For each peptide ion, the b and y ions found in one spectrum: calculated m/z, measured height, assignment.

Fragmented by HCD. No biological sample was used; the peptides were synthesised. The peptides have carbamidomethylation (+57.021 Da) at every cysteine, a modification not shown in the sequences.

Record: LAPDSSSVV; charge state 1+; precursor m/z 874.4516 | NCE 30
185.1284 [6%](b2) 217.1547 [3%](y2) 282.1812 [4%](b3) 397.2082 [3%](b4) 478.2508 [2%](y5)
484.2402 [5%](b5) 571.2722 [5%](b6) 658.3043 [9%](b7) 690.3304 [100%](y7) 757.3727 [9%](b8)
761.3676 [8%](y8)

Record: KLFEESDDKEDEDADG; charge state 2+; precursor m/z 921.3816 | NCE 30
191.0663 [21%](y2) 242.1863 [32%](b2) 262.1034 [5%](y3) 389.2547 [32%](b3) 518.2973 [16%](b4)
611.2853 [16%](b10²⁺) 647.3399 [26%](b5) 668.7988 [37%](b11²⁺) 733.3201 [32%](b12²⁺) 734.3719 [5%](b6)
790.8336 [74%](b13²⁺) 826.3521 [42%](b14²⁺) 849.3989 [26%](b7) 878.3374 [16%](y8) 883.8656 [100%](b15²⁺)
964.4258 [37%](b8) 993.3643 [16%](y9) 1092.5208 [16%](b9) 1108.3912 [5%](y10) 1195.4233 [21%](y11)
1221.5634 [11%](b10) 1324.4659 [11%](y12) 1336.5903 [11%](b11) 1453.5085 [5%](y13) 1600.5769 [5%](y14)

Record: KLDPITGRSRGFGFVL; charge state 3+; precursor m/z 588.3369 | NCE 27
132.1019 [5%](y1) 231.1703 [2%](y2) 242.1863 [4%](b2) 357.2133 [15%](b3) 582.3286 [3%](y5)
703.8988 [100%](y13²⁺) 761.4122 [51%](y14²⁺) 766.9202 [2%](b14²⁺) 816.4545 [5%](b15²⁺) 817.9543 [51%](y15²⁺)

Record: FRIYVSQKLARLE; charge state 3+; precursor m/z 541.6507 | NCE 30
148.0604 [9%](y1) 261.1445 [2%](y2) 290.6657 [1%](b4²⁺) 301.1870 [6%](y5²⁺) 304.1768 [4%](b2)
340.2000 [3%](b5²⁺) 365.2345 [20%](y6²⁺) 383.7159 [5%](b6²⁺) 417.2609 [7%](b3) 429.2638 [2%](y7²⁺)
472.7798 [7%](y8²⁺) 488.2827 [48%](y4) 511.7927 [3%](b8²⁺) 522.3140 [3%](y9²⁺) 568.3348 [17%](b9²⁺)
580.3242 [21%](b4) 601.3668 [100%](y5) 603.8457 [3%](y10²⁺) 660.3877 [7%](y11²⁺) 679.3926 [33%](b5)
729.4617 [35%](y6) 738.4459 [5%](b12²⁺) 766.4246 [23%](b6) 857.5203 [6%](y7) 894.4832 [30%](b7)
944.5524 [5%](y8) 1022.5782 [4%](b8)

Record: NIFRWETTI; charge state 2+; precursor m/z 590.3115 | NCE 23
132.1019 [19%](y1) 228.1343 [28%](b2) 233.1496 [26%](y2) 474.2403 [7%](b7²⁺) 649.3192 [7%](y5)
805.4203 [13%](y6) 846.4257 [33%](b6) 947.4734 [46%](b7) 952.4887 [100%](y7) 1048.5210 [30%](b8)

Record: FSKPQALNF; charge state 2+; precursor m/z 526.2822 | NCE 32
166.0863 [100%](y1) 235.1077 [28%](b2) 280.1292 [73%](y2) 294.6606 [2%](b5²⁺) 330.1792 [27%](b6²⁺)
363.2027 [8%](b3) 386.7213 [5%](b7²⁺) 393.2133 [6%](y3) 443.7427 [4%](b8²⁺) 460.2554 [2%](b4)
464.2504 [2%](y4) 588.3140 [13%](b5) 592.3090 [1%](y5) 659.3511 [77%](b6) 689.3617 [21%](y6)
772.4352 [47%](b7) 817.4567 [25%](y7) 886.4781 [25%](b8) 904.4887 [21%](y8)

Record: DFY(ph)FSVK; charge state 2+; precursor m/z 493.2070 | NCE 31
147.1128 [32%](y1) 246.1812 [17%](y2) 263.1026 [14%](b2) 333.2133 [27%](y3) 435.6935 [13%](y6²⁺)
480.2816 [47%](y4) 506.1323 [11%](b3) 653.2007 [2%](b4) 723.3113 [100%](y5) 870.3798 [4%](y6)

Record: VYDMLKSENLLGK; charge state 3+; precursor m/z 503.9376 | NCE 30
147.1128 [28%](y1) 204.1343 [100%](y2) 263.1390 [36%](b2) 317.2183 [53%](y3) 378.1660 [58%](b3)
430.3024 [39%](y4) 444.7611 [26%](y8²⁺) 501.3031 [48%](y9²⁺) 509.2065 [11%](b4) 566.8234 [33%](y10²⁺)
622.2905 [7%](b5) 624.3369 [23%](y11²⁺) 682.3500 [3%](b12²⁺) 705.8685 [32%](y12²⁺) 888.5149 [66%](y8)
1001.5990 [30%](y9) 1132.6394 [9%](y10)

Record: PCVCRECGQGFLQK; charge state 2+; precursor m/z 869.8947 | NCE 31
147.1128 [28%](y1) 258.0907 [55%](b2) 275.1714 [68%](y2) 388.2554 [51%](y3) 574.2257 [23%](b9²⁺)
592.3453 [26%](y5) 602.7365 [53%](b10²⁺) 676.2706 [89%](b11²⁺) 732.8127 [53%](b12²⁺) 796.8420 [68%](b13²⁺)
821.3683 [26%](y13²⁺) 1019.3856 [28%](b8) 1147.4441 [53%](b9) 1204.4656 [38%](b10) 1351.5341 [53%](b11)
1464.6180 [100%](b12) 1592.6766 [28%](b13)

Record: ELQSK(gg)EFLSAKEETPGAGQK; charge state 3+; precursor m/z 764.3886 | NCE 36
147.1128 [15%](y1) 243.1339 [8%](b2) 275.1714 [4%](y2) 332.1928 [17%](y3) 371.1925 [6%](b3)
403.2299 [6%](y4) 458.2245 [4%](b4) 460.2514 [10%](y5) 522.7697 [7%](y10²⁺) 557.3042 [100%](y6)
601.8042 [6%](y12²⁺) 658.3519 [32%](y7) 731.8804 [7%](y14²⁺) 787.3945 [31%](y8) 796.4017 [12%](y15²⁺)
829.4050 [4%](b6) 916.4371 [41%](y9) 917.4707 [17%](y16²⁺) 960.9867 [8%](y17²⁺) 1044.5320 [23%](y10)
1115.5691 [9%](y11) 1202.6012 [23%](y12) 1315.6852 [8%](y13) 1462.7537 [6%](y14)